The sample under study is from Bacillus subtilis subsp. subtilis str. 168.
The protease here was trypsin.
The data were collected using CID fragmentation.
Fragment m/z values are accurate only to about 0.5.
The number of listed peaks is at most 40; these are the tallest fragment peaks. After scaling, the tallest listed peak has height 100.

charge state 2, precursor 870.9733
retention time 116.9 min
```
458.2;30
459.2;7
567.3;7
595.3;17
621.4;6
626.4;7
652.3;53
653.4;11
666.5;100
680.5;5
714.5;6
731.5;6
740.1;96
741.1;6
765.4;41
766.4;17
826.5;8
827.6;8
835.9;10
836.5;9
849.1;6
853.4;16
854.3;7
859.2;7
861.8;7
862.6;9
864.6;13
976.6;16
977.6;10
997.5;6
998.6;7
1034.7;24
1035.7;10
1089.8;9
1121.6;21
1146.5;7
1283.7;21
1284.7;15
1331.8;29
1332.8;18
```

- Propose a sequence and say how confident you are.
  YVFPLSGLVIGHPADR
Confidence: 99%

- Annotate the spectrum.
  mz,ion
458.2,y4
459.2,y4 M+1
595.3,y5
652.3,y6
653.4,y6 M+1
666.5,y13²⁺
740.1,y14²⁺
765.4,y7
766.4,y7 M+1
864.6,y8
976.6,b9
977.6,y9
1034.7,y10
1035.7,y10 M+1
1089.8,b10
1121.6,y11
1283.7,b12
1284.7,b12 M+1
1331.8,y13
1332.8,y13 M+1

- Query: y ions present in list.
  y4, y5, y6, y7, y8, y9, y10, y11, y13 and y14.

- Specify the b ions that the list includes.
  b9, b10 and b12.

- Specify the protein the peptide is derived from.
  FMN reductase [NAD(P)H] (nfrA2, P94424), residues 154 to 169.